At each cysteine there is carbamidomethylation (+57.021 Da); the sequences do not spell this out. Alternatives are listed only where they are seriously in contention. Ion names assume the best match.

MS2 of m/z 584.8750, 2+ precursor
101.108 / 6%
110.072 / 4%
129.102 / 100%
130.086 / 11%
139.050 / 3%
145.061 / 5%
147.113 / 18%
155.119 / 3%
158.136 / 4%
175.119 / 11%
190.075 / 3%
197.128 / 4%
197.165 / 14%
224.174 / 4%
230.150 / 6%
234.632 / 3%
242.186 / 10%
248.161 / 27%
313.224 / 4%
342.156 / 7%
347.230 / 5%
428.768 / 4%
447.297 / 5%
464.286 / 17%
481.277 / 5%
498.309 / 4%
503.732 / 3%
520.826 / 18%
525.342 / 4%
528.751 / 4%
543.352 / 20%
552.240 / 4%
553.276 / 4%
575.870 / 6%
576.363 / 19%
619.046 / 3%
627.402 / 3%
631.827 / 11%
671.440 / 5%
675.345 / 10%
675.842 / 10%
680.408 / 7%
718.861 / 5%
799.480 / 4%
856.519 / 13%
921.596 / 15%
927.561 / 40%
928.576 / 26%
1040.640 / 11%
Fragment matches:
y1 +K: 147.113
y2 +T: 248.161
y3 +V: 347.230
y5 +PV: 543.352
y6 +K: 671.440
y8 +GQ: 856.519
y8 2+: 428.768
y9 +A: 927.561
y9 2+: 464.286
y10 +I: 1040.640
y10 2+: 520.826
b2 +KI: 242.186
b3 +A: 313.224
b5 +GQ: 498.309
b9: 921.596
y1-H2O: 129.102
y1-NH3: 130.086
y2-H2O: 230.150
y5-H2O: 525.342
b2-H2O: 224.174
b5-NH3: 481.277
a1: 101.108
p-H2O 2+: 575.870
p-NH3 2+: 576.363
internal PV: 197.128
Best hit: KIAGQKPVVTK [99%]
Chemical formula: C53H97N15O14
Intensity explained: 71%
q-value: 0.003
From protein: Large ribosomal subunit protein uL5 (rplE, Q2SU39)
Precursor neutral mass: 1167.735 Da
Peptide ends: one end was not made by the enzyme

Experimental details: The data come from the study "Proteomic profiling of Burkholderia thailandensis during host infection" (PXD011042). The study's record names Homo sapiens and Burkholderia thailandensis. Recorded for this sample: extract: total lysate (input); fraction: gel band 9. The proteins underwent trypsin digestion. MS used: Q Exactive.